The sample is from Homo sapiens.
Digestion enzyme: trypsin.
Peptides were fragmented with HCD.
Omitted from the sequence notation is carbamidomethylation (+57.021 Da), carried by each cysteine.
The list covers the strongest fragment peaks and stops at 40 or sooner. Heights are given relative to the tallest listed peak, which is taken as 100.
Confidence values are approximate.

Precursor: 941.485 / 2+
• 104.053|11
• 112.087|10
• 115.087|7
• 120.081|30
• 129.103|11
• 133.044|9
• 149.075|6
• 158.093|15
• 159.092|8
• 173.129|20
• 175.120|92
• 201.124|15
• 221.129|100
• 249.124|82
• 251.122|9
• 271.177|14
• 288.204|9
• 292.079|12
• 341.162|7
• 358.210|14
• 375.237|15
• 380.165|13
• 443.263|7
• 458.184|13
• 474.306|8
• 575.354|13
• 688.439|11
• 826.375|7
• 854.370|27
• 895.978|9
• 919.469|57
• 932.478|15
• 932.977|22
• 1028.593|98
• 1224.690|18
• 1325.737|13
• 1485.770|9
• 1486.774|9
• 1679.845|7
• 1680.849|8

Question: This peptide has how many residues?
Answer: It has 16 residues.

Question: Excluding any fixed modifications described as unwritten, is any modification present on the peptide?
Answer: No reportable modification.

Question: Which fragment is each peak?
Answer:
m/z 175.120: y1 +R
m/z 288.204: y2 +L
m/z 375.237: y3 +S
m/z 474.306: y4 +V
m/z 575.354: y5 +T
m/z 688.439: y6 +L
m/z 1028.593: y9 +PGW
m/z 249.124: b2 +TF
m/z 380.165: b3 +M
m/z 854.370: b7
m/z 158.093: y1-NH3
m/z 271.177: y2-NH3
m/z 358.210: y3-NH3
m/z 1224.690: y11-NH3
m/z 1325.737: y12-NH3
m/z 1485.770: y13-NH3
m/z 221.129: a2
m/z 826.375: a7
m/z 932.478: precursor-H2O++
m/z 173.129: int TV-CO
m/z 201.124: int TV
m/z 292.079: int MC
m/z 341.162: int PGW
m/z 104.053: imm M
m/z 112.087: imm R-NH3
m/z 120.081: imm F
m/z 133.044: imm C(cam)
m/z 159.092: imm W
m/z 932.977: precursor-H2O++ isotope
m/z 1486.774: y13-NH3 isotope

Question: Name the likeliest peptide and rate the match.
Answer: {"TFMCTGRPGWLTVSLR": 0.99}

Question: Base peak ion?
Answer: m/z 221.129 is a2: the first 2 residues (TF), charge 1+, minus CO.

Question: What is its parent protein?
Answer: Delta(24)-sterol reductase (DHCR24, Q15392), residues 88 to 103.

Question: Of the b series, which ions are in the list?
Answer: b2, b3 and b7.

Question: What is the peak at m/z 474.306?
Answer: The signal at m/z 474.306 corresponds to y4, namely the last 4 residues (VSLR), charge 1+.